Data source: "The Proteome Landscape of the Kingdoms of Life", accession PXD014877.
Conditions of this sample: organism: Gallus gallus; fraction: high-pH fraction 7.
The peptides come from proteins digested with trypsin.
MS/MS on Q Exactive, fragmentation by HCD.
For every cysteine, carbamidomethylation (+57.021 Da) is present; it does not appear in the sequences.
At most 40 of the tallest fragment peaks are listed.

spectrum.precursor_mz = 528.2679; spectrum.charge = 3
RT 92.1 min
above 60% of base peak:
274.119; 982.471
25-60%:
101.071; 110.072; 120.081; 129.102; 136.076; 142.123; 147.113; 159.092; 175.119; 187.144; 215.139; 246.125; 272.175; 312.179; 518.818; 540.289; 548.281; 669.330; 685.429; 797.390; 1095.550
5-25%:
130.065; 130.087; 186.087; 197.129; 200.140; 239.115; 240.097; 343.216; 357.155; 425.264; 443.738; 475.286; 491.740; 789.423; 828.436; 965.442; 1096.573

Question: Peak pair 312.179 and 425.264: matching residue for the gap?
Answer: That is a gap of 113.085, so it matches leucine or isoleucine (L/I) (residue mass 113.084).

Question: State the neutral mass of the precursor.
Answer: A neutral mass of 1581.782 Da follows from (m/z − 1.00728) × 3.

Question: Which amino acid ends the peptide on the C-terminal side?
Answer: Arginine, symbol R.

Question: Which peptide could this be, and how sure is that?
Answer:
* LTSWLGQQEDIHR (confidence 90%)

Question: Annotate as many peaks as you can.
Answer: {"Imm-Q": 101.071, "Imm-H": 110.072, "Imm-W": 159.092, "y1": 175.119, "int. GQ": 186.087, "a2": 187.144, "b2-18": 197.129, "b2": 215.139, "int. SW-28": 246.125, "int. SW": 274.119, "y2": 312.179, "y3": 425.264, "y8^2": 491.740, "y4": 540.289, "y9^2": 548.281, "y5": 669.330, "y6": 797.390, "y8-17": 965.442, "y8": 982.471, "y9": 1095.550}